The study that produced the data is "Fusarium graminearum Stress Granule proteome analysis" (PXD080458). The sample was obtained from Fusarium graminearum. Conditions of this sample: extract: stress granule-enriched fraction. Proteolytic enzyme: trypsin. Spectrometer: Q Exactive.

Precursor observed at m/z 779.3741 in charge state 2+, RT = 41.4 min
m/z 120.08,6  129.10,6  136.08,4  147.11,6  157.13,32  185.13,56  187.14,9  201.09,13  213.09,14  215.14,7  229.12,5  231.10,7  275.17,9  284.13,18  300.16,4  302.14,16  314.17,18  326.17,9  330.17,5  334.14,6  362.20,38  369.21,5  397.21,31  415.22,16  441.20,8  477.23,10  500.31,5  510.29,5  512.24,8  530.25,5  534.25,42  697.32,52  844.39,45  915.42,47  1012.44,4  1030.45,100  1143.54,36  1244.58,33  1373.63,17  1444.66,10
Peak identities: 120.08 (imm. F), 129.10 (y1-18), 136.08 (imm. Y), 147.11 (y1), 157.13 (a2), 185.13 (b2), 187.14 (int TI-28), 201.09 (int AE), 213.09 (int ET-18), 215.14 (int TI), 229.12 (int ID), 231.10 (int ET), 275.17 (y3), 284.13 (int AET-18), 300.16 (int IDA), 302.14 (int AET), 314.17 (b3), 330.17 (int TID), 334.14 (int DAF), 362.20 (y4), 397.21 (b4-18), 415.22 (b4), 477.23 (y5), 510.29 (b5-18), 534.25 (y6), 697.32 (y7), 844.39 (y8), 915.42 (y9), 1012.44 (y10-18), 1030.45 (y10), 1143.54 (y11), 1244.58 (y12), 1373.63 (y13), 1444.66 (y14)
Rank 1: IAETIDAFYGDSGAK, 99%
Mods: none; Molecular formula: C69H104N16O25; Precursor error: -1.4 ppm; Explained intensity: 95%; Bond coverage: 13 of 14; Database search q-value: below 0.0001; Taxon: Gibberella zeae; Measured neutral mass: 1556.734 Da; Residues the ladder does not order: G13-A14